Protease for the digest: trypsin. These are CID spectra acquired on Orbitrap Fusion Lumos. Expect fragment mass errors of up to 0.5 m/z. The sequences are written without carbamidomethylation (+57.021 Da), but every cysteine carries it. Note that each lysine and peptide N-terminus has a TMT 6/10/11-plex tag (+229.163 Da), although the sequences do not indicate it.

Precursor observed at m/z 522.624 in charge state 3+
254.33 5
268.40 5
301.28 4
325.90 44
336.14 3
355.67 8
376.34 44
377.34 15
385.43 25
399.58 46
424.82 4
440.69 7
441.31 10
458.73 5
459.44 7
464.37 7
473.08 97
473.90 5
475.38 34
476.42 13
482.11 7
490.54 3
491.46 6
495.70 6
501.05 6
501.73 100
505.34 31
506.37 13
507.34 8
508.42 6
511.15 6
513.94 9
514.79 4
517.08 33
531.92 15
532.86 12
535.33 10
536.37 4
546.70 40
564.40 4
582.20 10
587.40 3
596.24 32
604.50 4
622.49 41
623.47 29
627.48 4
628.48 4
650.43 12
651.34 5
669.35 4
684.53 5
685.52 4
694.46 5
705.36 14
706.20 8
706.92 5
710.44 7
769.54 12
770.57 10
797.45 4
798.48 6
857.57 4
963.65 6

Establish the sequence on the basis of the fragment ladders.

The precursor ion (m/z 522.624, charge 3+) has a neutral mass of 1564.850 Da.

The y-ion series, read from the C-terminus, with a start of 19.018 (water plus a proton):
y1 376.34: +357.32 = K(+229.16)
y2 475.38: +99.04 = V
y3 622.49: +147.11 = F
y4 769.54: +147.05 = tentatively F, or M(+15.99)
The whole peptide (MH+) lies 796.32 above the last y ion, matching a gap, left open

b ions, from the N-terminus, starting at a proton (1.007):
b1 301.28: +300.27 = A with the terminal +229.16
b3 535.33: +234.05 = possibly A + Y, or F + S, or H + P, or M(+15.99) + S (order not shown)
b4 650.43: +115.10 = D
b5 797.45: +147.02 = F

Sequence with mass gaps: A<gap 234.05>DF<gap 147.05>FVK.

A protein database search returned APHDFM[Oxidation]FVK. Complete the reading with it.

Gap 234.05 -> PH (234.112)
Gap 147.05 -> M[Oxidation] (147.035)
Its calculated mass is 1564.848 Da, and the precursor gives 1564.850.

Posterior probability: 0.99
Annotation: 301.28 [b1], 325.90 [b4^2+], 376.34 [y1], 377.34 [y1 isotope], 385.43 [y4^2+], 399.58 [b5^2+], 473.08 [b6^2+], 475.38 [y2], 476.42 [y2 isotope], 535.33 [b3], 536.37 [b3 isotope], 546.70 [b7^2+], 596.24 [b8^2+], 604.50 [y3-18], 622.49 [y3], 650.43 [b4], 651.34 [b4 isotope], 769.54 [y4], 797.45 [b5]